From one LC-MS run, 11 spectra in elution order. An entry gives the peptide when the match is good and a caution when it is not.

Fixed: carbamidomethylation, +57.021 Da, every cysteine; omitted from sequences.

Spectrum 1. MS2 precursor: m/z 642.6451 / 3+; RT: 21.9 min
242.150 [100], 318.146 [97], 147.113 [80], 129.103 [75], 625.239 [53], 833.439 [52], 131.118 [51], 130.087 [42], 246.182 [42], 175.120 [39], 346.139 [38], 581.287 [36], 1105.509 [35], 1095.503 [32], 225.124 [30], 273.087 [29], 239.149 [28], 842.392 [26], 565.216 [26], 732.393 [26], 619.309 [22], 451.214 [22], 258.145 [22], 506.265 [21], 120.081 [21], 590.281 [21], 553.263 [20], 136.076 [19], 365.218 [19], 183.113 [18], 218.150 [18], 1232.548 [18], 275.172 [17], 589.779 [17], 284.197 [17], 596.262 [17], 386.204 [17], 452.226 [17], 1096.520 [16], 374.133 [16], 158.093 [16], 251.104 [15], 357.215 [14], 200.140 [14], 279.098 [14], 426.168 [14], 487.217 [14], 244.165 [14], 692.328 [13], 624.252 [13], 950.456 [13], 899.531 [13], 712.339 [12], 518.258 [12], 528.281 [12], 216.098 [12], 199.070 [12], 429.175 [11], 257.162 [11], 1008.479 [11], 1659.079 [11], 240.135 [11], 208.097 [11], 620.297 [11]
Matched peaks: y1 147.113, y2 246.182, y4 506.265, y6 692.328, y10 1095.503, y11 1232.548, y16^2+ 842.392, b2 242.150, y1-18 129.103, y1-17 130.087, y3-18 357.215, b2-17 225.124, internal GSA 216.098
Proposed peptide: IQVGSAHHSTSQGEMEVK picked at isotope +1 (confidence 99%)

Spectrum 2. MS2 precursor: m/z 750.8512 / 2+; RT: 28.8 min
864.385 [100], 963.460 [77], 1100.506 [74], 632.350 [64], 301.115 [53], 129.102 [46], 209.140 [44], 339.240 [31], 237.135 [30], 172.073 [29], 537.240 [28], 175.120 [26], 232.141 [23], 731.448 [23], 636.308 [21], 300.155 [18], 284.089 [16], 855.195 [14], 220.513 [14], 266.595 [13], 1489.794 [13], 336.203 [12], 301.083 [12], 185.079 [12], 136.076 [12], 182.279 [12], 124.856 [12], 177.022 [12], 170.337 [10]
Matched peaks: y1 175.120, y2 232.141, y7 864.385, y8 963.460, y9 1100.506, b2 172.073, b3 301.115, b5 537.240, b6 636.308, b3-17 284.089, internal VH-28 209.140, internal VH 237.135, internal VHV 336.203
Proposed peptide: GNEVHVITCEEGR picked at isotope +1 (confidence 99%)

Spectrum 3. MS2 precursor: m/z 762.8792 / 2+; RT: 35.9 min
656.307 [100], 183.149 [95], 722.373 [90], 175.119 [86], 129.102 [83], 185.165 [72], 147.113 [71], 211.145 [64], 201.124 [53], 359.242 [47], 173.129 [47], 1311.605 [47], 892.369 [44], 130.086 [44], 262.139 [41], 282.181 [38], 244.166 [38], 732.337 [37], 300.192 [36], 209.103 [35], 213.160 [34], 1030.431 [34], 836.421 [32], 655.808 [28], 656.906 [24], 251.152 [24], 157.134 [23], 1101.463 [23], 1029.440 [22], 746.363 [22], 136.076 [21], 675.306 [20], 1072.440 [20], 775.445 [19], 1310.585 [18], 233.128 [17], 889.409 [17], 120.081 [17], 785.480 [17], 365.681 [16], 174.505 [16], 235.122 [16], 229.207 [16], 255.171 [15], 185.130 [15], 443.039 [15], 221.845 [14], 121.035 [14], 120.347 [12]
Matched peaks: y1 147.113, y2 262.139, y6 675.306, y7 732.337, y8 892.369, y9 1029.440, y12 1310.585, y12^2+ 655.808, b2 213.160, y1-18 129.102, y1-17 130.086, a2 185.165, internal PIA 282.181, y12^2+ isotope 656.307
Proposed peptide: VIPIAHCGPGCVDK picked at isotope +2 (confidence 99%)

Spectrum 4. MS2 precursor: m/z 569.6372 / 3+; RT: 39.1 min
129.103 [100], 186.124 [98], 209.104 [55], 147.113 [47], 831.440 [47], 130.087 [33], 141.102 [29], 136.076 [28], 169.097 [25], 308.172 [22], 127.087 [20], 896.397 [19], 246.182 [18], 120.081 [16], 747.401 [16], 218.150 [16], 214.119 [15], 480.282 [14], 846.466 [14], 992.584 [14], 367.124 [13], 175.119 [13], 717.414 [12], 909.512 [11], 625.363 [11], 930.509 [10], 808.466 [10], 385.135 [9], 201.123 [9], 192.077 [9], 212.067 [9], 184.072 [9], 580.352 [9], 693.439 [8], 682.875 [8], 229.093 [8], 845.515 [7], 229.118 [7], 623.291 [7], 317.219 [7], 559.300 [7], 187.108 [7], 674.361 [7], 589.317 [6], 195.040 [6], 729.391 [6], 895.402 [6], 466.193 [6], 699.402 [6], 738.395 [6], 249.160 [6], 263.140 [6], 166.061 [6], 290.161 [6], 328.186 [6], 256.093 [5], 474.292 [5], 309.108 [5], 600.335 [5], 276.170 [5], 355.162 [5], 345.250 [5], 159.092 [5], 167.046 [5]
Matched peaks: y1 147.113, y2 246.182, y3 345.250, y4 474.292, y5 589.317, y6 717.414, y7 845.515, y8 992.584, y11^2+ 625.363, y12^2+ 682.875, y13^2+ 747.401, b2 214.119, y1-18 129.103, y1-17 130.087, y6-18 699.402, y12-17^2+ 674.361, y13-18^2+ 738.395, a2 186.124, internal EVV 328.186, imm F 120.081
Proposed peptide: NVEN[+0.9840]GTVFKKDEVVK (confidence 90%)

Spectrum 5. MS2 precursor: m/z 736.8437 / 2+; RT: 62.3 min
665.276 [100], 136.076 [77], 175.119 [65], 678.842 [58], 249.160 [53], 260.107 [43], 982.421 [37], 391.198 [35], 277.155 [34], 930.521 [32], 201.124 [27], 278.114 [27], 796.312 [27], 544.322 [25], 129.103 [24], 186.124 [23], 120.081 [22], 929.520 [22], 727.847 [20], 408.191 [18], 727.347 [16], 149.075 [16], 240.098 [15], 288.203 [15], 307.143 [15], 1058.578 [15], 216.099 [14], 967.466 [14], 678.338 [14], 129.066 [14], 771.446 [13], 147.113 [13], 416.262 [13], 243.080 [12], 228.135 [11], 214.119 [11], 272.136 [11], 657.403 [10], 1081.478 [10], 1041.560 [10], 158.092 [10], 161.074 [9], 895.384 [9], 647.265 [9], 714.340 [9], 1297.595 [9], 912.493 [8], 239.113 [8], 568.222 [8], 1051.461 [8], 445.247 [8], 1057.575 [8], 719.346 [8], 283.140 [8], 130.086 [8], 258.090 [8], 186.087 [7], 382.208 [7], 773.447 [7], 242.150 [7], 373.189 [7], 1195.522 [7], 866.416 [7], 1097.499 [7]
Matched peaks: y1 147.113, y2 307.143, y3 408.191, y4 568.222, y5 665.276, y8 982.421, y9 1081.478, y10 1195.522, b2 277.155, b3 391.198, y1-18 129.103, y1-17 130.086, y5-18 647.265, b3-18 373.189, a2 249.160, imm Y 136.076
Proposed peptide: IYNVAVM[+15.9949]PCTCK picked at isotope +1 (confidence 99%)

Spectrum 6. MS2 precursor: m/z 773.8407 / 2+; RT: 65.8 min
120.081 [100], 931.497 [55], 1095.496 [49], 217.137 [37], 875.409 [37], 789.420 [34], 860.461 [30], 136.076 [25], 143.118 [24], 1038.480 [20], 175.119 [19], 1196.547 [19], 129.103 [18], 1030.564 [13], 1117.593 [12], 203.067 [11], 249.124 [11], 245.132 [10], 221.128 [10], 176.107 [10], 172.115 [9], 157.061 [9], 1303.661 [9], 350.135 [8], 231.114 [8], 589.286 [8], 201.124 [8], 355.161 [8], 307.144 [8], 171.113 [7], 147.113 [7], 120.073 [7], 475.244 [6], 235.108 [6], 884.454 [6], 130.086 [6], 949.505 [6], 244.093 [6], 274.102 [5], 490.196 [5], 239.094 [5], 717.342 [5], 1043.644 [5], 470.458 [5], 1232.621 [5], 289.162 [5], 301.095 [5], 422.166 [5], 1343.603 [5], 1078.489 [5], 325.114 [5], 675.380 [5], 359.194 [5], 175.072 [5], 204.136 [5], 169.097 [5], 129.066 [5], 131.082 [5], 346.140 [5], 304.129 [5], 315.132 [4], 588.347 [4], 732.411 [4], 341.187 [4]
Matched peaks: y1 175.119, y2 289.162, y3 475.244, y4 589.286, y5 717.342, y7 875.409, y8 1038.480, y9 1095.496, y10 1196.547, y11 1343.603, b2 203.067, b3 350.135, b5-18 490.196, a2 175.072, internal FT-28 221.128, internal FT-18 231.114, internal FT 249.124, imm F 120.081, imm Y 136.076
Proposed peptide: SDFTGYTGQNWNR picked at isotope +1 (confidence 99%)

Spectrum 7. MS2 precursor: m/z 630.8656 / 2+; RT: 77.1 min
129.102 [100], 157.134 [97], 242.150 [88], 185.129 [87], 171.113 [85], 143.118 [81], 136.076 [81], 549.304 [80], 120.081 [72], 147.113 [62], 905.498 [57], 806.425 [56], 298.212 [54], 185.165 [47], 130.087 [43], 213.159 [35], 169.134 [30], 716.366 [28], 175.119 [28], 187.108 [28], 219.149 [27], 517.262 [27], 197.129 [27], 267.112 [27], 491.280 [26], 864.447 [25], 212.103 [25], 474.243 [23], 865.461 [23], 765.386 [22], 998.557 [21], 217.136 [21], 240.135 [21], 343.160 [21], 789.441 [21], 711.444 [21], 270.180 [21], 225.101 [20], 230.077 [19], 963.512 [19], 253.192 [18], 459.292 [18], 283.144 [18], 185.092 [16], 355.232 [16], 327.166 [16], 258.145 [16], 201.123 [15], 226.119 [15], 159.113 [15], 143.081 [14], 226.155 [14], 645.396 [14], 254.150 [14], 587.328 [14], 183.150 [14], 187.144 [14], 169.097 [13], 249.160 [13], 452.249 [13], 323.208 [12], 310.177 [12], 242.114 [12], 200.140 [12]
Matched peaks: y1 147.113, y5 491.280, y8 806.425, y9 905.498, b2 171.113, b3 242.150, b4 355.232, y1-18 129.102, y1-17 130.087, a2 143.118, internal GTV-18 240.135, internal GTV 258.145, internal LAI 298.212
Proposed peptide: GLAIVSEVSGTVK picked at isotope +1 (confidence 99%)

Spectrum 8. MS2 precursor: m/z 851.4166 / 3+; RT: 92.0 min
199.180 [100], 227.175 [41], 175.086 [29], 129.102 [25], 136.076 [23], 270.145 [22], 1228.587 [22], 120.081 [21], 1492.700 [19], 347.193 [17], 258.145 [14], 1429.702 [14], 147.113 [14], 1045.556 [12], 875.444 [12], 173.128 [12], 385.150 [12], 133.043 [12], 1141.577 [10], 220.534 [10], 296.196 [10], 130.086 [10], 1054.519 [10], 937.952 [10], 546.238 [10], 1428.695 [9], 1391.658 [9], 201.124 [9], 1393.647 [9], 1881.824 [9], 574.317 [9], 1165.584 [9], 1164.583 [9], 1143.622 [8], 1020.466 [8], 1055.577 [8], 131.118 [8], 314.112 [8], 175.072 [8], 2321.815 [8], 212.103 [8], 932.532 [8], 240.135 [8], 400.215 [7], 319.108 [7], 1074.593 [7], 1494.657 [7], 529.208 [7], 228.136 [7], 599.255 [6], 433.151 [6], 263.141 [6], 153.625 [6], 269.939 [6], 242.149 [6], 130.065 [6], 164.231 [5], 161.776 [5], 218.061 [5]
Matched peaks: y1 147.113, y8 1054.519, y10 1228.587, y11 1391.658, y12 1492.700, b2 227.175, y1-18 129.102, y1-17 130.086, y10-64 1164.583, y12-64 1428.695, b3-18 296.196, a2 199.180, internal IS-28 173.128, internal SS 175.072, internal IS 201.124, internal CG 218.061, internal NI 228.136, internal CGT 319.108, internal CGTN 433.151, imm F 120.081, imm C(cam) 133.043, imm Y 136.076, y10-64 isotope 1165.584, y12-64 isotope 1429.702
Proposed peptide: IISSLCGTNITYSSNFM[+15.9949]EELKK picked at isotope +1 (confidence 70%); IISSLCGTN[+0.9840]ITYSSNFM[+15.9949]EELKK (confidence 15%)
The 1 Da shift has two readings: isotope or deamidation.

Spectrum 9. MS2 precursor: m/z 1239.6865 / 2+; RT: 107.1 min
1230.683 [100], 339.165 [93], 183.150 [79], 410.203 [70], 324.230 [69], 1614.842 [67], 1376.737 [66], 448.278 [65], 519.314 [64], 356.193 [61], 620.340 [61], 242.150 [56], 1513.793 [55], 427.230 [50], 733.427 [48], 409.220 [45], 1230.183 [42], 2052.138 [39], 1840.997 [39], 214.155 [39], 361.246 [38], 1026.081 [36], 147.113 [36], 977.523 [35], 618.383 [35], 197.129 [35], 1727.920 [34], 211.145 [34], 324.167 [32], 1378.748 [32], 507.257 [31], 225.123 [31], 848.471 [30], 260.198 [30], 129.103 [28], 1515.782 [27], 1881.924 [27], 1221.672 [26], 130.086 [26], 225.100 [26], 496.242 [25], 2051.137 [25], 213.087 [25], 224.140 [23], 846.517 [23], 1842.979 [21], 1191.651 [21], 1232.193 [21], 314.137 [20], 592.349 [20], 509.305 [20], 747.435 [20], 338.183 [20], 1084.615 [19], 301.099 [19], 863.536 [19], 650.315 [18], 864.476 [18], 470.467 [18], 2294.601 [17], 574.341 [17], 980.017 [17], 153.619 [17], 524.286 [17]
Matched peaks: y1 147.113, y2 260.198, y3 361.246, y4 448.278, y5 519.314, y6 618.383, y7 747.435, y8 848.471, y9 977.523, y11 1191.651, y13 1376.737, y14 1513.793, y15 1614.842, y16 1727.920, y16^2+ 864.476, y17 1840.997, y19 2051.137, y19^2+ 1026.081, b2 242.150, b3 356.193, b4 427.230, b5 524.286, b8 863.536, b18^2+ 980.017, y1-18 129.103, y1-17 130.086, b2-18 224.140, b2-17 225.123, b3-18 338.183, b3-17 339.165, b4-18 409.220, b4-17 410.203, b5-17 507.257, b6-17 620.340, b7-17 733.427, b8-17 846.517, b10-17 1084.615, b17-17 1842.979, a2 214.155, precursor-18^2+ 1230.183, precursor-17^2+ 1230.683, internal PI-28 183.150, internal PI 211.145, internal PIL 324.230, y19 isotope 2052.138
Proposed peptide: QLNAPILLTHGQTLETEVASTIK picked at isotope +1 (confidence 99%)

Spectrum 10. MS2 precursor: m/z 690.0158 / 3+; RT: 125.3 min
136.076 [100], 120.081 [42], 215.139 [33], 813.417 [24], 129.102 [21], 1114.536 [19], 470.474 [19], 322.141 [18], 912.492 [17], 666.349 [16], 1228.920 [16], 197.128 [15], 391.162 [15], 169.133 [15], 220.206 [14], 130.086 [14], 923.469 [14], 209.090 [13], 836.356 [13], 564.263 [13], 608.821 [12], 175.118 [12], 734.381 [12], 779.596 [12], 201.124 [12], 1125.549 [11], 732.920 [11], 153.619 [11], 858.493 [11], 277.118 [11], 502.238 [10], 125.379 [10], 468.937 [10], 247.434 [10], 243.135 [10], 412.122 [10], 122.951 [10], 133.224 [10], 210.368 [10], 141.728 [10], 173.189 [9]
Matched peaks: y5 666.349, y6 813.417, y7 912.492, y9 1114.536, b2 243.135, y1-18 129.102, y1-17 130.086, a2 215.139, internal LS 201.124, internal FE 277.118, internal SYA 322.141, internal FEN 391.162, imm F 120.081, imm Y 136.076
Proposed peptide: EILSYALYSDVFENYLK picked at isotope +1 (confidence 90%)

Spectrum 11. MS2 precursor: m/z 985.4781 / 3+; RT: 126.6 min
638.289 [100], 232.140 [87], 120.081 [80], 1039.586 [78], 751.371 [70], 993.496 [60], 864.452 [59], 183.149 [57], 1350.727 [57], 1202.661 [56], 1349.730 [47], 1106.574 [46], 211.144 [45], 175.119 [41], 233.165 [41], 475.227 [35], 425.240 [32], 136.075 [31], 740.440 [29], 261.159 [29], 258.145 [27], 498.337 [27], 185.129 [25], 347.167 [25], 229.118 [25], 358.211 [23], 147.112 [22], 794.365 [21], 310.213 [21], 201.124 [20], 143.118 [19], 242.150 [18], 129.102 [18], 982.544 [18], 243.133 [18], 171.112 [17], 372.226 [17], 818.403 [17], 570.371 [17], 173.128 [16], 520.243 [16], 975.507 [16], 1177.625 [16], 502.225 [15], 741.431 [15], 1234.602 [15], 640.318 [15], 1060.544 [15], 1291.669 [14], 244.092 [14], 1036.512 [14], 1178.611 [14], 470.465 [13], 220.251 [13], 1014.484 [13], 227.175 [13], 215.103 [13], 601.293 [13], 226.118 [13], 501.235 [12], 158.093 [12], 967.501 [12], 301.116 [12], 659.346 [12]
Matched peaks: y1 175.119, y2 232.140, y3 347.167, y4 475.227, y5 638.289, y6 751.371, y7 864.452, y8 993.496, y9 1106.574, y10 1177.625, y11 1291.669, b2 261.159, b3 358.211, b5 570.371, y1-17 158.093, y8-18 975.507, a2 233.165, internal SL-28 173.128, internal PI-28 183.149, internal AL 185.129, internal SL 201.124, internal PI 211.144, internal VD 215.103, internal LL 227.175, internal LD 229.118, internal LE 243.133, internal QD 244.092, internal DNA 301.116, internal PIV 310.213, internal PIVD 425.240, internal LYQD 520.243, imm F 120.081, imm Y 136.075
Proposed peptide: LFPIVDSQ[+0.9840]SSDSASLDNALELLYQDGR (confidence 55%); LFPIVDSQSSDSASLDNALELLYQDGR picked at isotope +1 (confidence 25%); LFPIVDSQSSDSASLDN[+0.9840]ALELLYQDGR (confidence 10%)
The 1 Da shift has two readings: isotope or deamidation.

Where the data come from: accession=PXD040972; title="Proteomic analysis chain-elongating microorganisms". Digestion of the proteins employed trypsin. Fragmentation by HCD; spectra measured on Q Exactive.